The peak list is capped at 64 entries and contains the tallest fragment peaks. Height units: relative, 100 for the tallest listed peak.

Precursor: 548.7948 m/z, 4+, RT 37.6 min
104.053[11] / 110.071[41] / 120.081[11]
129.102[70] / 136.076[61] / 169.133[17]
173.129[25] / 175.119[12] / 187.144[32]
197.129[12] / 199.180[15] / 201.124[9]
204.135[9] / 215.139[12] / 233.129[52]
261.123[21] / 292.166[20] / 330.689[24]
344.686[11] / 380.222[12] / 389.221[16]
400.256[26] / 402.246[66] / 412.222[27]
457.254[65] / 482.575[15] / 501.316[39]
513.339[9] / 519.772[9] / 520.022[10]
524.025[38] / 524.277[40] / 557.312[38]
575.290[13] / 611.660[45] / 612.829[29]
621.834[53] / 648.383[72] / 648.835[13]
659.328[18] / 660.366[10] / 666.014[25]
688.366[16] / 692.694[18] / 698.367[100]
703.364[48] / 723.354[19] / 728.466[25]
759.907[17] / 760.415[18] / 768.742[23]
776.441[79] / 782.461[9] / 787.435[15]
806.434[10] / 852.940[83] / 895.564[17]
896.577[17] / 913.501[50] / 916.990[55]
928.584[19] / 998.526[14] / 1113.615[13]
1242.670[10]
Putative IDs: {"VPYKGELYESIHQFVGGLR": "confident, 99%"}
Mods: none
Calculated mass: 2191.1426 Da
Error: +3.4 ppm
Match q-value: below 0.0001
Source protein: Inosine-5'-monophosphate dehydrogenase (guaB, F0RFY9)
Stretches of unproven order: G5-E6, S10-I11, G16-L18
Peak assignments: 698.367 [y18^3+], 852.940 [y15^2+], 776.441 [y7], 648.383 [y6], 402.246 [y4], 457.254 [y8^2+], 136.076 [Y immonium], 916.990 [y16^2+], 621.834 [y11^2+], 233.129 [int. PY-28], 913.501 [y8], 703.364 [y12^2+], 611.660 [y16^3+], 110.071 [H immonium], 524.277 [y18^4+ M+1], 501.316 [y5], 557.312 [y10^2+], 524.025 [y18^4+], 612.829 [y11-18^2+], 173.129 [int. SI-28], 666.014 [y17^3+], 261.123 [int. PY], 292.166 [int. YK], 760.415 [y13^2+ M+1], 759.907 [y13^2+], 169.133 [a2], 688.366 [int. PYKGEL], 389.221 [int. PYK], 787.435 [b7], 998.526 [y17^2+], 1113.615 [y10], 197.129 [b2], 175.119 [y1], 120.081 [F immonium], 1242.670 [y11], 201.124 [int. SI]
Looks chimeric with: ILTLGGKPLHTFEDYMSISKLPVGK [z=5] - 204.135 [y2], 400.256 [y4], 513.339 [y5], 728.466 [y7], 928.584 [y9]

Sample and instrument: Species in the dataset: Cellulophaga lytica and Pseudosulfitobacter pseudonitzschiae. Sample details: material: cells from agar colonies; medium: RMAR agar (1.2% agar). Digestion enzyme: trypsin. MS2 spectra: HCD, acquired on Orbitrap Exploris 480.